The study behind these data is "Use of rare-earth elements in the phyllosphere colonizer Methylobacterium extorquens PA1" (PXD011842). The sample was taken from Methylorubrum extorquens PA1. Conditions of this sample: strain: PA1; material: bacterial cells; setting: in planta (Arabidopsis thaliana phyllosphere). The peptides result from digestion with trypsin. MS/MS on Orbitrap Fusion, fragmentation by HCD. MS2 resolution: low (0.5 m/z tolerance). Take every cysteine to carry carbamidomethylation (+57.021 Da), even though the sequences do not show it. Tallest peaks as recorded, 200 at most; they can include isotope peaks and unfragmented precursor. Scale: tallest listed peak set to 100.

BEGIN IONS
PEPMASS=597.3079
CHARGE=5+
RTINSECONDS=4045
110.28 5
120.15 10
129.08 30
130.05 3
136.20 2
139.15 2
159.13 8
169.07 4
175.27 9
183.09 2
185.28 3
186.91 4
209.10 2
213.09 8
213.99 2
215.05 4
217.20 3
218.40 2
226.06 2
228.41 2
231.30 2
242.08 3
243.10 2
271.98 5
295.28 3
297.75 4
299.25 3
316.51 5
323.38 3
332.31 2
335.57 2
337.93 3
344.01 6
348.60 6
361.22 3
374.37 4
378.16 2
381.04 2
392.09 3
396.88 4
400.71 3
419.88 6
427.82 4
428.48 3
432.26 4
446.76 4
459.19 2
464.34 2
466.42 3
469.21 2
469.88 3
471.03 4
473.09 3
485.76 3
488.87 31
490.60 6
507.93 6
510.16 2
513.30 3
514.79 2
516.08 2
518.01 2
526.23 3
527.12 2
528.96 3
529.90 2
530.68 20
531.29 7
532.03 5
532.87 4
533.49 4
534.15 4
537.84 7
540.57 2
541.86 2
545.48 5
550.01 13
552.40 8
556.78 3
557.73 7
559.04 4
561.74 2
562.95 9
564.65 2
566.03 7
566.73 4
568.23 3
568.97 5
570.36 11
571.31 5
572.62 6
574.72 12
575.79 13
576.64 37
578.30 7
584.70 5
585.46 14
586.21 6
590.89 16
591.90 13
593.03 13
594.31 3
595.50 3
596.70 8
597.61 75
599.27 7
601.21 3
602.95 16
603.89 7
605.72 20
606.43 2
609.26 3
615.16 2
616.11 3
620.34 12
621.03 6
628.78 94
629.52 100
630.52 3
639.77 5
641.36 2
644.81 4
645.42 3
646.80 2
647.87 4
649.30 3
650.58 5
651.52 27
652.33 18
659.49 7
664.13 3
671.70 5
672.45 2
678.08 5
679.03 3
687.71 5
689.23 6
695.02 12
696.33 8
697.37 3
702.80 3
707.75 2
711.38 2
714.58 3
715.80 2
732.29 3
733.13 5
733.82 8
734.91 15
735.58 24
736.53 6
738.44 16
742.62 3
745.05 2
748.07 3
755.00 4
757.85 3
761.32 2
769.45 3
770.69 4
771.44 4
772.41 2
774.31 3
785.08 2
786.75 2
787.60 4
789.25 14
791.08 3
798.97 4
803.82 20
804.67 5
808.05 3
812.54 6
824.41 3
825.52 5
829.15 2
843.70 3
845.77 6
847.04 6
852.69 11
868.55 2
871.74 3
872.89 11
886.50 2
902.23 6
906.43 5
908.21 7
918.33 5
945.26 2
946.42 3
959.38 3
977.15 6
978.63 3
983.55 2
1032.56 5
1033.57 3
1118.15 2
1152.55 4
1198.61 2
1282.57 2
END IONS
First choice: DAIKFPDMIHAFKPDPVTNRQEAWR
Est. probability: 99%
Lower-ranked matches: none in contention
Modified residues: none | Monoisotopic mass: 2981.4970 Da | Bonds covered: 12 of 24 | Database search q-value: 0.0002 | Source protein: Catalase (katA, A0A1S1NVM4) | Precursor neutral mass: 2981.503 Da
Identified fragments:
* 120.15 = imm F
* 159.13 = imm W
* 175.27 = y1
* 361.22 = y2
* 432.26 = y3
* 530.68 = y8++
* 576.64 = b15+++
* 605.72 = y15+++
* 620.34 = b11++
* 628.78 = y10++
* 651.52 = y16+++
* 734.91 = y12++
* 803.82 = y20+++
* 852.69 = y21+++
* 872.89 = y14++
* 959.38 = y7